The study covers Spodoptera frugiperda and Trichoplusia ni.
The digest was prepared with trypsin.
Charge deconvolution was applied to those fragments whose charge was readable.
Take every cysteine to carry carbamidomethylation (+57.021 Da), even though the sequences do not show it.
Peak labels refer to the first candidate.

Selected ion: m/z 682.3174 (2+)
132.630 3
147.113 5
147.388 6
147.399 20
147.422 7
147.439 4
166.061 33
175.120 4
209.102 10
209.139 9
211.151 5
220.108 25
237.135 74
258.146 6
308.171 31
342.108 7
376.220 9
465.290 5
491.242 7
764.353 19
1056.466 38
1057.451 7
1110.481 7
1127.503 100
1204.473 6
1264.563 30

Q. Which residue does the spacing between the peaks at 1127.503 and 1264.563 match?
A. Gap: 137.060 | Match: histidine (H) | Residue mass: 137.059

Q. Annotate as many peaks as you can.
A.
| m/z | ion |
|---|---|
| 147.113 | y1 |
| 209.102 | HA internal |
| 209.139 | a2 |
| 237.135 | b2 |
| 258.146 | y2-NH3 |
| 308.171 | b3 |
| 376.220 | y3 |
| 491.242 | y4 |
| 764.353 | y6 |
| 1056.466 | y8 |
| 1110.481 | y9-NH3 |
| 1127.503 | y9 |
| 1264.563 | y10 |

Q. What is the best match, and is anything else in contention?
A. VHAYESWDTQK, probability 99%

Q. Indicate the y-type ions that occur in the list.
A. y1, y3, y4, y6, y8, y9 and y10.

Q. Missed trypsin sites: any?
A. No missed sites.

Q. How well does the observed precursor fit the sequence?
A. The deviation from the calculated m/z of 682.3175 is -0.1 ppm.

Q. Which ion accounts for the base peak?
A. m/z 1127.503 is due to y9, that is, the last 9 residues (AYESWDTQK), charge 1+.